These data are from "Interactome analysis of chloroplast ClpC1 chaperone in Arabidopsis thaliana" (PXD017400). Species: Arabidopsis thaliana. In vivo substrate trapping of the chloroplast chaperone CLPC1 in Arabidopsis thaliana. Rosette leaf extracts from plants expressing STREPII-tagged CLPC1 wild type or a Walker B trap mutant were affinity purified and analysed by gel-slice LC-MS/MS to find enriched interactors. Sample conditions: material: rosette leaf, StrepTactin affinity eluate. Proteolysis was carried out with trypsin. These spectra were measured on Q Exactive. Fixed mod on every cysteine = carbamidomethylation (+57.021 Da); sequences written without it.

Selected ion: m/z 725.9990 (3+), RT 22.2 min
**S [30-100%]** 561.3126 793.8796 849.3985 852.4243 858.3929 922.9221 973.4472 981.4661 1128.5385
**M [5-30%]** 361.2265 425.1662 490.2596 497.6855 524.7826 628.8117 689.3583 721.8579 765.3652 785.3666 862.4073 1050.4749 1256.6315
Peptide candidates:
1) ETTEEGSGEKFEYQAEVSR | almost certain
Mods: none
Theoretical neutral mass: 2174.9604 Da
Precursor error: +6.8 ppm
Matched intensity: 88%
Bond coverage: 13 of 18
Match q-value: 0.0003
Explained peaks: y3 361.2265; y4 490.2596; y10^2 628.8117; y6 689.3583; y12^2 721.8579; y13^2 765.3652; y14-17^2 785.3666; y14^2 793.8796; y15-18^2 849.3985; y7 852.4243; y15^2 858.3929; y16^2 922.9221; y17^2 973.4472; y8 981.4661; y9 1128.5385; y10 1256.6315